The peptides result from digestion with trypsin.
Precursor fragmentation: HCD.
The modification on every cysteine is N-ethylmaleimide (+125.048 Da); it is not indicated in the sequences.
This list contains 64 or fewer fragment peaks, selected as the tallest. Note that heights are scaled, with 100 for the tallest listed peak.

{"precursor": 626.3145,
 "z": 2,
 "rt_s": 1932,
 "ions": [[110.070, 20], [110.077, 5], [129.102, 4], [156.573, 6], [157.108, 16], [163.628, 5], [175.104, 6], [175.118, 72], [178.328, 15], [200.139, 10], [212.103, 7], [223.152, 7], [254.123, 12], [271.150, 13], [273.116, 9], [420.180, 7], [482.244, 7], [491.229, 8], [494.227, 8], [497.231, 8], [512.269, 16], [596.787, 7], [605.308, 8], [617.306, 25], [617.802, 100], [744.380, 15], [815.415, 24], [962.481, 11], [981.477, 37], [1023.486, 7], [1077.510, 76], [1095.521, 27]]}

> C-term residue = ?
Arginine, R.

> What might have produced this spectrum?
- RNPNYVAFDR	99%

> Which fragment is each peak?
157.108  y1-H2O
175.118  y1
212.103  internal NP
254.123  b2-NH3
271.150  b2
273.116  y2-NH3
482.244  b4
491.229  y4-NH3
617.306  precursor-H2O^2
617.802  precursor-NH3^2
744.380  b6
815.415  b7
962.481  b8
981.477  y8
1077.510  b9
1095.521  y9

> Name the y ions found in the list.
y1, y8 and y9.